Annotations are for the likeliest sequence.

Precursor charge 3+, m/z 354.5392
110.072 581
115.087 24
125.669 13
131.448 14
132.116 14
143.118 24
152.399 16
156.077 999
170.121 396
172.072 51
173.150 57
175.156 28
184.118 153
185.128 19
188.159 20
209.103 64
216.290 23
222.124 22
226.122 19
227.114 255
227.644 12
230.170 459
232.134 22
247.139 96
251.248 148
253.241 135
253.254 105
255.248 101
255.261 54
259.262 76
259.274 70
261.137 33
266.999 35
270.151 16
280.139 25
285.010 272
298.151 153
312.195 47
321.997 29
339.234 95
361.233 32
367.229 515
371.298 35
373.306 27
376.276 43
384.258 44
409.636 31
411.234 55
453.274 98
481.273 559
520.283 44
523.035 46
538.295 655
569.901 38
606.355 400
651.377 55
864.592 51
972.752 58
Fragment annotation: {"y1": 156.08, "y2": 227.11, "y3": 298.15, "y4": 411.23, "b1": 367.23, "b1(2+)": 184.12, "b2": 481.27, "b3": 538.30, "b4": 651.38, "y2-H2O": 209.10, "y3-H2O": 280.14, "b2-H2O(2+)": 232.13, "b3-H2O": 520.28, "b3-NH3(2+)": 261.14, "a1": 339.23, "a2": 453.27, "internal NG": 172.07, "internal IA": 185.13, "immonium H": 110.07, "whole tag": 230.17}
Suggested sequence: [TMT6plex]-HNGLIAAH (99%)
Modified residues: a TMT 6/10/11-plex tag on the N-terminus; Error: -2.2 ppm; Cleavages seen: 7 of 7; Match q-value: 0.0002; Organism: Pisum sativum

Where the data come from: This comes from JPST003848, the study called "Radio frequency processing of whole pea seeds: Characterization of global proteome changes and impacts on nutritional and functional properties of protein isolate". Organism: Lathyrus oleraceus subsp. oleraceus. Sample details: material: seed protein isolate. Protease: trypsin. Instrument | Q Exactive.